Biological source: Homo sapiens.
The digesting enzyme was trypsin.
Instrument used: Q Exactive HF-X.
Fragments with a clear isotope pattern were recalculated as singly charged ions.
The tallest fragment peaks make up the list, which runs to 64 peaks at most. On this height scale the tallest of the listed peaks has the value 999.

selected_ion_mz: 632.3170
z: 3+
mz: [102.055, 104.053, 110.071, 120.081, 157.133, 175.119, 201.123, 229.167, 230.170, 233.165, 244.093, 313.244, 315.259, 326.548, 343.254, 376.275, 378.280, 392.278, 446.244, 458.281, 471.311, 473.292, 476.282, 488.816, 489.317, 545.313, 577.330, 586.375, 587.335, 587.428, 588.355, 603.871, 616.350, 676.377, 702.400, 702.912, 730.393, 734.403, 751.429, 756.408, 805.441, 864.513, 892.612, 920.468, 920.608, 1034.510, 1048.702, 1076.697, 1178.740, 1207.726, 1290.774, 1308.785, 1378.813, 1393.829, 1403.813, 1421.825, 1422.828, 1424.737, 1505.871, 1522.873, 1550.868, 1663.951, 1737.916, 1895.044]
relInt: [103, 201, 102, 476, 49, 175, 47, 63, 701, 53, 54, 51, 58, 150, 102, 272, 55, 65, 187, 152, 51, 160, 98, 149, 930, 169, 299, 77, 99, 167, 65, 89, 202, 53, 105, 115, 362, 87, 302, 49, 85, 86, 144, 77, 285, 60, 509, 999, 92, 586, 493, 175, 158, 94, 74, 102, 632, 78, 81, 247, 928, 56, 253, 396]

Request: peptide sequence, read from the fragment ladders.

Precursor m/z 632.3170, charge 3+, neutral mass 1893.929 Da.

Series: y; read from: C-terminus; start: water plus a proton (19.018):
y1 175.119: +156.101 = R
y 476.282: +301.163 = a stretch of undetermined residues
y 577.330: +101.048 = T
y 805.441: +228.111 = a gap consistent with D + L/I, or E + V, or M + P
y 920.468: +115.027 = D
y 1034.510: +114.042 = N
Remainder from the last y ion to MH+: 860.43 = a stretch of undetermined residues

b ladder, starting at 1.007 for a proton, read from the N-terminus:
b1 343.254: +342.247 = L/I with the terminal +229.16
b2 458.281: +115.027 = D
b3 545.313: +87.032 = S
b4 616.350: +71.037 = A
b5 730.393: +114.043 = N

Between the cleavages of b 730.393 and y 1034.510, by the precursor mass: 131.04 = M

Sequence with mass gaps: [TMT6plex]-LDSANMND<gap 228.111>T<gap 301.163>R. Read L as L or I.

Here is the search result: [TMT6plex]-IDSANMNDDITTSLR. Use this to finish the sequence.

228.111 = DI (calculated 228.111)
301.163 = TSL (calculated 301.164)
Whole peptide: calculated 1893.930 Da, measured 1893.929.

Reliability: high, 99%
Peak identities: {"104.05": "Imm-M", "175.12": "y1", "230.17": "cleaved tag", "315.26": "a1", "343.25": "b1", "458.28": "b2", "476.28": "y4", "545.31": "b3", "577.33": "y5", "588.36": "a4", "616.35": "b4", "702.40": "a5", "730.39": "b5", "805.44": "y7", "920.47": "y8", "1034.51": "y9"}